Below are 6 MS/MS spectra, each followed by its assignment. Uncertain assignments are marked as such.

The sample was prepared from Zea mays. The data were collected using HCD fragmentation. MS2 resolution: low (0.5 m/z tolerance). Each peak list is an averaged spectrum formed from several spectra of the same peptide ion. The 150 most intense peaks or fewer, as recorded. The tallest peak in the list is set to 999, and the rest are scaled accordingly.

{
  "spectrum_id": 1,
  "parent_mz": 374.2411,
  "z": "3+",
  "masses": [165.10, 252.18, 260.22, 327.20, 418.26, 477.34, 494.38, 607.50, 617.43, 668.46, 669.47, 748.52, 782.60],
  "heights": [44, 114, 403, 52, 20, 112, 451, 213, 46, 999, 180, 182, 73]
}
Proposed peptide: ILLIHDGVIK - 60%
Peak annotations: 260.22 y2, 668.46 y6, 669.47 y6 isotope

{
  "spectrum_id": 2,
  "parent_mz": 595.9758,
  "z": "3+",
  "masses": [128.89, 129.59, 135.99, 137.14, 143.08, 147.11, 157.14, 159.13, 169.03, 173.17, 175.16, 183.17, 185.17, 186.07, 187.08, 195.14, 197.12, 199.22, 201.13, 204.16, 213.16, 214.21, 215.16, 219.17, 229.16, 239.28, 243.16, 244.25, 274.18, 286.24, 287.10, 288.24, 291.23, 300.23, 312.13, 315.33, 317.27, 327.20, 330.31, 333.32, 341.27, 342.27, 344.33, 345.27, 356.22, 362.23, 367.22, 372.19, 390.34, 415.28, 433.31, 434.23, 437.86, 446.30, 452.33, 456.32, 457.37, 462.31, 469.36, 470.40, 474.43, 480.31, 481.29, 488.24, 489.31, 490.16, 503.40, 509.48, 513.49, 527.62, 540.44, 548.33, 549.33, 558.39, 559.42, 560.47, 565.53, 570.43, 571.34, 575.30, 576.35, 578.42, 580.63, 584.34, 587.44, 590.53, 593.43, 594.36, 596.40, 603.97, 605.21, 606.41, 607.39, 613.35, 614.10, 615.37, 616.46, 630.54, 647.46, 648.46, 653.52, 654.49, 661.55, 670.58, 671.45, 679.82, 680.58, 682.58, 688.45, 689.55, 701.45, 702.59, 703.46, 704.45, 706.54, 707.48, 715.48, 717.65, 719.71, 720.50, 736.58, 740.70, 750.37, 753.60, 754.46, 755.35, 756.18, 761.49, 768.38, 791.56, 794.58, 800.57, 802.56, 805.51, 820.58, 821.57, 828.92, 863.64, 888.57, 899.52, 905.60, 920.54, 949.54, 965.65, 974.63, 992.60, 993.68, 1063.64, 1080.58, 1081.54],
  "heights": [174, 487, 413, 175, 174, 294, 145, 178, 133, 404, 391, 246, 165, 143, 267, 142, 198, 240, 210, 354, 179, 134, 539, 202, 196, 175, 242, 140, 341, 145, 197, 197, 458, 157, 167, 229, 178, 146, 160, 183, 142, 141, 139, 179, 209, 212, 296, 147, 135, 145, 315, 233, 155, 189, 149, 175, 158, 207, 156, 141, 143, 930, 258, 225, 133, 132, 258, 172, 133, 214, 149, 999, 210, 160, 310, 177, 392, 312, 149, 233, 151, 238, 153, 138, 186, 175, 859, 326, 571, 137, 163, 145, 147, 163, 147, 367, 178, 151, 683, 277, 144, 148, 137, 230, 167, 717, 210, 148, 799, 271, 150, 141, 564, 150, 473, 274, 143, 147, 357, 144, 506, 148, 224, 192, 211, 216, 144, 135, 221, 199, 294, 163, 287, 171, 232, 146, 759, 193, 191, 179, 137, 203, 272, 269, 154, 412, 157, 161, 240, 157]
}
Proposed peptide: HTQLLINGN[Deamidated]FVDAASGK - 65%; else HTQLLIN[Deamidated]GNFVDAASGK - 30%
Peak annotations, taking the likeliest candidate: 147.11 y1, 204.16 y2, 239.28 b2, 291.23 y3, 362.23 y4, 367.22 b3, 415.28 y5-H2O, 433.31 y5, 462.31 b4-H2O, 480.31 b4, 481.29 b4 isotope, 548.33 y6, 549.33 y6 isotope, 570.43 b10++, 593.43 b5, 594.36 b5 isotope, 647.46 y7, 648.46 y7 isotope, 688.45 b6-H2O, 689.55 b6-H2O isotope, 706.54 b6, 707.48 b6 isotope, 802.56 b7-H2O, 820.58 b7 or b16++, 992.60 b9, 993.68 b9 isotope, 1080.58 y11, 1081.54 y11 isotope

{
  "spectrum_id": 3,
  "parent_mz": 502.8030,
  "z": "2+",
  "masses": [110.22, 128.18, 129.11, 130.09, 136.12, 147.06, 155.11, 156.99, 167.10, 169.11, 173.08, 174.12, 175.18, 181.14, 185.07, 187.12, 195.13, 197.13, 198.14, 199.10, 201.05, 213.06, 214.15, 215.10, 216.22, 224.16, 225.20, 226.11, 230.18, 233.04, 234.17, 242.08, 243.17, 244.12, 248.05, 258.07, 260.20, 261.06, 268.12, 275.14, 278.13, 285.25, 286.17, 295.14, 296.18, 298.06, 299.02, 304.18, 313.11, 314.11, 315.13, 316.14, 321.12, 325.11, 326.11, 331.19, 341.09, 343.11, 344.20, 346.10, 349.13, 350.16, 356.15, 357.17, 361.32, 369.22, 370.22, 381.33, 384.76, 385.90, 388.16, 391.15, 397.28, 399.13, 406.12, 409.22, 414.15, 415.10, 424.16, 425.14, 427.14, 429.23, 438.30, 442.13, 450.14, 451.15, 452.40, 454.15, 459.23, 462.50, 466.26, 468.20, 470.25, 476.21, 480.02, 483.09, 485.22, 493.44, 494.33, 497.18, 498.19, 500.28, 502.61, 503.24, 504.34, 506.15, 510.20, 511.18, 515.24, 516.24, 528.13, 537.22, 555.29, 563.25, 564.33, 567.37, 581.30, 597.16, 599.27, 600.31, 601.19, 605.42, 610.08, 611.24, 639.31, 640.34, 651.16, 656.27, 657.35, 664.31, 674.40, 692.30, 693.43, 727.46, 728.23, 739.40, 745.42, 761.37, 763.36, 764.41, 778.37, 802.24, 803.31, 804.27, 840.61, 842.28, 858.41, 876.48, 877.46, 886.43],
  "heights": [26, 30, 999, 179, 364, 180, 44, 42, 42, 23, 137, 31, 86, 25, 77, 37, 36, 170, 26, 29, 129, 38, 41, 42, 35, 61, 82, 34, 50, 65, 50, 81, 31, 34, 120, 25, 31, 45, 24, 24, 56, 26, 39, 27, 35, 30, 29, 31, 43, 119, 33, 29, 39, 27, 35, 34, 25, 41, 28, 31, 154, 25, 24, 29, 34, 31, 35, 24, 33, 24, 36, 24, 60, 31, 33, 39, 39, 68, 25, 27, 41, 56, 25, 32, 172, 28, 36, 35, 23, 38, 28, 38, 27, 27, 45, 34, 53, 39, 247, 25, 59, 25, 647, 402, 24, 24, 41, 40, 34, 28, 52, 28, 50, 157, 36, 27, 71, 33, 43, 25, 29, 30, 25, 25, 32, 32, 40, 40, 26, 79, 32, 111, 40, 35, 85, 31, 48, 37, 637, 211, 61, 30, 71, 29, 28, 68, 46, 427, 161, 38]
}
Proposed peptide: KLAELTTTK - 99%
Formula: C44H81N11O15
Peak annotations: 129.11 y1-H2O, 147.06 y1, 214.15 a2, 225.20 b2-NH3, 242.08 b2, 248.05 y2, 295.14 b3-H2O, 313.11 b3, 349.13 y3, 350.16 y3 isotope, 424.16 b4-H2O, 425.14 b4-NH3, 450.14 y4, 451.15 y4 isotope, 537.22 b5-H2O, 555.29 b5, 563.25 y5, 564.33 y5 isotope, 639.31 b6-NH3, 656.27 b6, 692.30 y6, 693.43 y6 isotope, 739.40 b7-H2O, 763.36 y7, 764.41 y7 isotope, 876.48 y8, 877.46 y8 isotope

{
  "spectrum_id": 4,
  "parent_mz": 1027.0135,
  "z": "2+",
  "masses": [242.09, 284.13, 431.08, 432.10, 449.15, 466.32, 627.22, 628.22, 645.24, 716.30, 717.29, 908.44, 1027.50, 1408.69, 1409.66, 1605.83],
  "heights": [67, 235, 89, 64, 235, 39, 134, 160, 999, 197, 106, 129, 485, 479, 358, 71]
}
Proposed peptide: KIVAAEPAQNEDAAPVSSQQ - 90%
Formula: C86H141N25O33
Peak annotations: 242.09 b2, 431.08 y4-H2O, 449.15 y4, 466.32 b5-NH3, 627.22 y6-H2O, 628.22 y6-NH3, 645.24 y6, 716.30 y7, 717.29 y7 isotope, 908.44 b9, 1408.69 b14, 1409.66 b14 isotope

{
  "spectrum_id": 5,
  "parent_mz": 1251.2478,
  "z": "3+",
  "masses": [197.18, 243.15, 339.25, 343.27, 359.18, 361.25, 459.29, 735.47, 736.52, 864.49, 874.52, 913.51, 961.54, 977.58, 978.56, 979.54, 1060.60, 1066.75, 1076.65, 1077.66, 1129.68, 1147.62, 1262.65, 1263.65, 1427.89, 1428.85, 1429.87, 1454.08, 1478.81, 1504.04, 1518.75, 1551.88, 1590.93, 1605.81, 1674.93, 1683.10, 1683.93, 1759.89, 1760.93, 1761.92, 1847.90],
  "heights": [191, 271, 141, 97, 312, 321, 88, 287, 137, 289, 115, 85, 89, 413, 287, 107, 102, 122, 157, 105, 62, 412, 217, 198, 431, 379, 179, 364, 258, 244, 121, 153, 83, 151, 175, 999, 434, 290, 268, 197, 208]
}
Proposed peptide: GIAFPTC[Carbamidomethyl]VSVNDTVC[Carbamidomethyl]HFSPLATDDAVLEENDMVK - 90%
Formula: C161H251N41O56S3
Peak annotations: 359.18 y3-H2O, 735.47 y6, 736.52 y6 isotope, 864.49 y7, 977.58 y8, 978.56 y8 isotope, 1076.65 y9, 1077.66 y9 isotope, 1147.62 y10, 1262.65 y11, 1263.65 y11 isotope, 1454.08 y26++, 1478.81 y13, 1759.89 y16, 1760.93 y16 isotope, 1847.90 y33++

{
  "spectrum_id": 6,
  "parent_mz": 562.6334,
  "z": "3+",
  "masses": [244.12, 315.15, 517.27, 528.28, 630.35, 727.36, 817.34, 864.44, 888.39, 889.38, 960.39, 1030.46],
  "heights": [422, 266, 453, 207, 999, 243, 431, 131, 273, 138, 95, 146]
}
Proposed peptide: FAVAAPVAAADSSAAAAPK - 90%
Formula: C75H120N20O24
Peak annotations: 244.12 y2, 315.15 y3, 528.28 y6, 727.36 b8, 817.34 y9, 888.39 y10, 889.38 y10 isotope, 1030.46 y12